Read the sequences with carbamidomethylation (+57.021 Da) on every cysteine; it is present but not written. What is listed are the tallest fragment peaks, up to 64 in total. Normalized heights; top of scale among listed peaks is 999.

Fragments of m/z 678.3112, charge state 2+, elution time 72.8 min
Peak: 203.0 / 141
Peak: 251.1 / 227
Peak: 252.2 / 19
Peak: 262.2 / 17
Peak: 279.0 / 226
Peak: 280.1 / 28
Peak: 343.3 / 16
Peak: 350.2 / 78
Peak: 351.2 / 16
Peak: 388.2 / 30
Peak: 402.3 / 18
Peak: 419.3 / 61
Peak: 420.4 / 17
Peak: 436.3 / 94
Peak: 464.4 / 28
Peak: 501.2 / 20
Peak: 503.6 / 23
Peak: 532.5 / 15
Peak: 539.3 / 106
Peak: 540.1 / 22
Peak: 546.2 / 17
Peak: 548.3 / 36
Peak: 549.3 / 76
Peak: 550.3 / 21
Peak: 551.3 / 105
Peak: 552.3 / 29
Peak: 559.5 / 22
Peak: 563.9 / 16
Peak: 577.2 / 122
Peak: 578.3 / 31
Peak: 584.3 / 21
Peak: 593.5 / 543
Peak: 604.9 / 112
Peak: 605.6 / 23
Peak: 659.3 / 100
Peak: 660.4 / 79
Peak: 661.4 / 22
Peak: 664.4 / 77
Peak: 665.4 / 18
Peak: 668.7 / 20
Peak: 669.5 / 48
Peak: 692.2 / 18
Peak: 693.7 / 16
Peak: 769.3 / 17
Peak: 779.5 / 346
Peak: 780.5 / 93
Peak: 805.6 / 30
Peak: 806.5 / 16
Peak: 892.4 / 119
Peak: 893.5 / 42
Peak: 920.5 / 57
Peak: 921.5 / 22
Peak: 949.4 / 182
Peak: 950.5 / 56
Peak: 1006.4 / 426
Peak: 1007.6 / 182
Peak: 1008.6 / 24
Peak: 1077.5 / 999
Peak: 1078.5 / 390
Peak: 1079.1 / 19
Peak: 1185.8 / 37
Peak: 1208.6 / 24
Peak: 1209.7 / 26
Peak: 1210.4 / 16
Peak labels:
y2 +DK: 262.2
y4 +SS: 436.3
y5 +D: 551.3
y7 +DI: 779.5
y8 +L: 892.4
y9 +G: 949.4
y10 +G: 1006.4
y11 +A: 1077.5
y11^2: 539.3
y12 +M: 1208.6
y12^2: 604.9
b2 +FM: 279.0
b3 +A: 350.2
b6 +GGL: 577.2
b9 +DID: 920.5
y4-17: 419.3
a2: 251.1
a6: 549.3
precursor-18^2: 669.5
b3+i: 351.2
y4-17+i: 420.4
y5+i: 552.3
b6+i: 578.3
y7+i: 780.5
y8+i: 893.5
b9+i: 921.5
y9+i: 950.5
y10+i: 1007.6
y11+i: 1078.5
Interpretation: FMAGGLDIDSSDK [99%]
Mods: none
Mass error: +0.3 ppm
Bonds covered: 9 of 12
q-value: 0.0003
Species: Thermaerobacillus caldiproteolyticus
Neutral mass: 1354.608 Da
Order not shown by the fragments: D7-I8, D12-K13

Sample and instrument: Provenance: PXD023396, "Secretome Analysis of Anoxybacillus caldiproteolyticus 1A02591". The sample is from Thermaerobacillus caldiproteolyticus. Sample details: strain: 1A02591; material: culture supernatant (secretome); medium: casein medium (0.3% casein, 0.2% yeast extract, artificial seawater, pH 7.5); time: 12 h growth at 55°C; extract: TCA/acetone precipitated proteins, trypsin digest; genome: JAEILW000000000. Proteins were proteolysed with trypsin. Instrument and fragmentation method: LTQ Orbitrap Elite, CID. Fragment m/z values are accurate only to about 0.5.